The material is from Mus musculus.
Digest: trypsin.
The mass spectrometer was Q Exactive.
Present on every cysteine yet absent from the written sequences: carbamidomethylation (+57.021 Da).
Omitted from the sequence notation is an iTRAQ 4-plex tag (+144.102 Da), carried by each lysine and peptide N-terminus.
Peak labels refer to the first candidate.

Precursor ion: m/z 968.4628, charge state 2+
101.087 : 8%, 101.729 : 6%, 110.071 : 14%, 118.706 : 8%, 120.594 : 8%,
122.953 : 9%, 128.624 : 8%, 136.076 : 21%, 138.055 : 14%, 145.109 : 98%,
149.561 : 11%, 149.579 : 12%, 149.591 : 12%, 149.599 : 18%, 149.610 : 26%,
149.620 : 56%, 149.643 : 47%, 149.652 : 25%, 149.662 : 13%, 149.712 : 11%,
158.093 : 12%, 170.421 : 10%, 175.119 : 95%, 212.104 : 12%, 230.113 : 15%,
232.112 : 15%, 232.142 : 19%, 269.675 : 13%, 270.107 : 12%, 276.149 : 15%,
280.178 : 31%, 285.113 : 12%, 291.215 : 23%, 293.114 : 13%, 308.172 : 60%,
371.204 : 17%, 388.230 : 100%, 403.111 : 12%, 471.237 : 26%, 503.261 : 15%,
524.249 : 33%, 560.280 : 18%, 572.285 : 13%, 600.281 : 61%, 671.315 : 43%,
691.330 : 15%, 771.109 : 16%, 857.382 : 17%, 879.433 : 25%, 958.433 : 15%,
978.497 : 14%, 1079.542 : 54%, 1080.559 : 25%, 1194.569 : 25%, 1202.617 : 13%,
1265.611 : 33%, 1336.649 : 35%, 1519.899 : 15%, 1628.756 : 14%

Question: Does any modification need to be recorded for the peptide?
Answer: No, none.

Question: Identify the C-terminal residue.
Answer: Arginine [R].

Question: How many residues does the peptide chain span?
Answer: Peptide length = 15 residues.

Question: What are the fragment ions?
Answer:
* 136.076 = immonium Y
* 145.109 = cleaved tag
* 158.093 = y1-NH3
* 175.119 = y1
* 212.104 = internal-TQ-H2O
* 230.113 = internal-TQ
* 280.178 = a1
* 293.114 = internal-YE
* 308.172 = b1
* 371.204 = y3-NH3
* 388.230 = y3
* 471.237 = b2
* 503.261 = y4
* 572.285 = a3
* 600.281 = b3
* 671.315 = b4
* 857.382 = b6
* 879.433 = y7
* 958.433 = b7
* 978.497 = y8
* 1079.542 = y9
* 1194.569 = y10
* 1265.611 = y11
* 1336.649 = y12
* 1628.756 = y14

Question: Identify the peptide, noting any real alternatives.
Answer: YYEAADTVTQFDNVR 0.99

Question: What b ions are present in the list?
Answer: b1, b2, b3, b4, b6 and b7.

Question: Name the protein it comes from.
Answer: SWI/SNF complex subunit SMARCC2 (Smarcc2, Q6PDG5), residues 14 to 28.

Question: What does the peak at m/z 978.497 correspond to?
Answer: The identity of the m/z 978.497 peak is y8: the last 8 residues (VTQFDNVR), charge 1+.